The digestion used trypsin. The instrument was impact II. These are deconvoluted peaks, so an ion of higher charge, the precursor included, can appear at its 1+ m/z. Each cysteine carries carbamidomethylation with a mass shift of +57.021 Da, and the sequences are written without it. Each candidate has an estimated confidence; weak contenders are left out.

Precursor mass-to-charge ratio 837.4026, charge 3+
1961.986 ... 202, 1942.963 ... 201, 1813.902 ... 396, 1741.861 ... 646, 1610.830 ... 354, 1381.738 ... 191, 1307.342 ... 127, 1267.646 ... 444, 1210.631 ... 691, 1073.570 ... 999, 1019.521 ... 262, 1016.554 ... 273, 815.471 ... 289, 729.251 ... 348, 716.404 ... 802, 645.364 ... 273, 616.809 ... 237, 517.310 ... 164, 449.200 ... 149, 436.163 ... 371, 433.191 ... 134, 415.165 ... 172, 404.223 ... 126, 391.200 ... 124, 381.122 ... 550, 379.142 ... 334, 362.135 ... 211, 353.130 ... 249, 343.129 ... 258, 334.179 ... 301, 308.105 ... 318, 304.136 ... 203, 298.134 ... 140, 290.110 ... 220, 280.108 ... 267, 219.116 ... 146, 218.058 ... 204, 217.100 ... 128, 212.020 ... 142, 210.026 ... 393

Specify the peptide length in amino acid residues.
23 residues long.

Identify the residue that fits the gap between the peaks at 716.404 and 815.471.
The residue mass of valine (V) is 99.068, which matches the gap of 99.067.

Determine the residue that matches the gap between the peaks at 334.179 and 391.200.
That is a gap of 57.021, so it matches glycine (G) (residue mass 57.021).

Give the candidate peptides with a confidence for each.
  GIYGCFAMTELGHGSNVAQLQTR: 99%

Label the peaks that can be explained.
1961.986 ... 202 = ?, 1942.963 ... 201 = y18-NH3, 1813.902 ... 396 = ?, 1741.861 ... 646 = y16, 1610.830 ... 354 = y15, 1381.738 ... 191 = ?, 1307.342 ... 127 = ?, 1267.646 ... 444 = y12, 1210.631 ... 691 = y11, 1073.570 ... 999 = y10, 1019.521 ... 262 = ?, 1016.554 ... 273 = y9, 815.471 ... 289 = y7, 729.251 ... 348 = ?, 716.404 ... 802 = y6, 645.364 ... 273 = y5, 616.809 ... 237 = ?, 517.310 ... 164 = y4, 449.200 ... 149 = ?, 436.163 ... 371 = internal GCFA, 433.191 ... 134 = ?, 415.165 ... 172 = ?, 404.223 ... 126 = y3, 391.200 ... 124 = b4, 381.122 ... 550 = internal YGC, 379.142 ... 334 = internal CFA, 362.135 ... 211 = internal MTE, 353.130 ... 249 = ?, 343.129 ... 258 = ?, 334.179 ... 301 = b3, 308.105 ... 318 = internal CF, 304.136 ... 203 = ?, 298.134 ... 140 = ?, 290.110 ... 220 = ?, 280.108 ... 267 = ?, 219.116 ... 146 = ?, 218.058 ... 204 = internal GC, 217.100 ... 128 = ?, 212.020 ... 142 = ?, 210.026 ... 393 = ?

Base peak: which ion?
The peak at m/z 1073.570 belongs to y10, i.e. the last 10 residues (GSNVAQLQTR), charge 1+.

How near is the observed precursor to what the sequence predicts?
The calculated m/z equals 837.4020; accordingly, the error equals +0.7 ppm.